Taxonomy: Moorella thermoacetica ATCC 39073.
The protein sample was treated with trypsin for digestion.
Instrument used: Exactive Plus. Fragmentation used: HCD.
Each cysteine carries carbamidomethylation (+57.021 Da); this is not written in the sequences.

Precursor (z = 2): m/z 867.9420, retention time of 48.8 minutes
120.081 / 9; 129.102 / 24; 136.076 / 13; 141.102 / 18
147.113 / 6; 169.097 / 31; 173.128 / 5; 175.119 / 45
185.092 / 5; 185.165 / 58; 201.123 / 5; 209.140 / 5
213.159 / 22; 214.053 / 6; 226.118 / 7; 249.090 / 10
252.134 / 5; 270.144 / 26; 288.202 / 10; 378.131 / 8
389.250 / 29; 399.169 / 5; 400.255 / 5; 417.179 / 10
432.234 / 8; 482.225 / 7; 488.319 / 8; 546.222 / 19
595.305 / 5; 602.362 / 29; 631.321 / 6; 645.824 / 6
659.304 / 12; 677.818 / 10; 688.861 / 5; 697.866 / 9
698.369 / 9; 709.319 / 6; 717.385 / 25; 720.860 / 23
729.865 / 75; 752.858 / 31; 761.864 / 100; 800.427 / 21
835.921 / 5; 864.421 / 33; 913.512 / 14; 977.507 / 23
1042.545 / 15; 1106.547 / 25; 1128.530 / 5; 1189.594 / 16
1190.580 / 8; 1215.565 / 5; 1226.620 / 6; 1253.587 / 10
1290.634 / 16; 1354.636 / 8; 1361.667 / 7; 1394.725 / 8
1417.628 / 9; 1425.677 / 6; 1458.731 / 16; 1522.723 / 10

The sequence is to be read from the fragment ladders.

The precursor ion at m/z 867.9420 carries charge 2+, so its neutral mass is 1733.869 Da.

In the y series, reading runs from the C-terminus and begins at water plus a proton (19.018):
y1 175.119: +156.101 = R
y2 288.202: +113.083 = L/I
y3 389.250: +101.048 = T
y4 488.319: +99.069 = V
y5 602.362: +114.043 = N
y6 717.385: +115.023 = D
y7 864.421: +147.036 = M(+15.99)
y8 977.507: +113.086 = L/I
y9 1106.547: +129.040 = E
y10 1253.587: +147.040 = M(+15.99)
y11 1354.636: +101.049 = T
y12 1425.677: +71.041 = A
y13 1522.723: +97.046 = P
Beyond the last y ion, up to the whole peptide (MH+): 212.15 = perhaps L/I + V (order unknown)

Combined: [212.15]PATM(+15.99)ELM(+15.99)DNVTLR. These steps give only the mass of each gap. Mass does not tell L from I, so L stands for either.

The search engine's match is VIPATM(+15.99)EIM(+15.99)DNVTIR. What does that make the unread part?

VI accounts for the 212.15 gap (calc. 212.152).
Calculated mass 1733.869 Da; observed 1733.869 Da.

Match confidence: 99%
Interpreted peaks: 141.10 internal PA-CO; 169.10 internal PA; 173.13 internal VT-CO; 175.12 y1; 185.17 a2; 201.12 internal VT; 213.16 b2; 249.09 internal TM(+15.99); 252.13 internal PAT-H2O; 270.14 internal PAT; 288.20 y2; 378.13 internal TM(+15.99)E; 389.25 y3; 417.18 internal PATM(+15.99); 488.32 y4; 546.22 internal PATM(+15.99)E; 602.36 y5; 645.82 y11-CH4SO++; 659.30 internal PATM(+15.99)EI; 677.82 y11++; 717.39 y6; 729.87 y13-CH4SO++; 752.86 y13-H2O++; 761.86 y13++; 800.43 y7-CH4SO; 864.42 y7; 913.51 y8-CH4SO; 977.51 y8; 1042.55 y9-CH4SO; 1106.55 y9; 1189.59 y10-CH4SO; 1253.59 y10; 1290.63 y11-CH4SO; 1354.64 y11; 1361.67 y12-CH4SO; 1425.68 y12; 1458.73 y13-CH4SO; 1522.72 y13